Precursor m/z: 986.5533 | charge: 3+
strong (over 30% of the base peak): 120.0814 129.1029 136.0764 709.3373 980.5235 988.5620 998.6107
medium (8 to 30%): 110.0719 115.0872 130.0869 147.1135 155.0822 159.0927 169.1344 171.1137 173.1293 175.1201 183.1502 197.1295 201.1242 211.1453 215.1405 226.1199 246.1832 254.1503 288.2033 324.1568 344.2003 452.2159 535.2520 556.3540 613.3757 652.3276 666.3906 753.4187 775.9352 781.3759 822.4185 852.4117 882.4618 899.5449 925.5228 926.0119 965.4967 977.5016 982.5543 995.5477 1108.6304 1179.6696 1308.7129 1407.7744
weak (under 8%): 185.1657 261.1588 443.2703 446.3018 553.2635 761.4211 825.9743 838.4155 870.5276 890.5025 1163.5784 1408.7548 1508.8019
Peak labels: 147.1135 = y1+ +K | 246.1832 = y2+ +V | 446.3018 = y4+ +SL | 666.3906 = y6+ +GY | 753.4187 = y7+ +S | 882.4618 = y8+ +E | 995.5477 = y9+ +L | 1108.6304 = y10+ +L | 1179.6696 = y11+ +A | 1308.7129 = y12+ +E | 1407.7744 = y13+ +V | 980.5235 = y18++ | 129.1029 = b2++ +KK | 556.3540 = b5+ +GEL | 899.5449 = b8+ +PVF | 998.6107 = b9+ +V | 775.9352 = b14++ | 130.0869 = y1-NH3+ | 215.1405 = y4-NH3++ | 169.1344 = int. PV-CO | 173.1293 = int. TV-CO | 183.1502 = int. LP-CO | 197.1295 = int. PV | 201.1242 = int. TV | 211.1453 = int. LP | 324.1568 = int. PPE | 344.2003 = int. PVF | 443.2703 = int. PVFV | 452.2159 = int. PPEQ | 553.2635 = int. PPEQT | 120.0814 = Imm-F | 136.0764 = Imm-Y
Putative IDs:
1. KKGELPVFVPPEQTVEALLESGYSLVK	90%
Modifications: none
Elemental formula: C137H221N31O41
Monoisotopic mass: 2956.6161 Da
Matched intensity: 57%
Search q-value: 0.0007
Precursor neutral mass: 2956.638 Da
Residues the ladder does not order: G3-L5, P6-F8, P10-T14, G22-Y23, S24-L25

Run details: Protease for the digest: trypsin. Fragmented by HCD.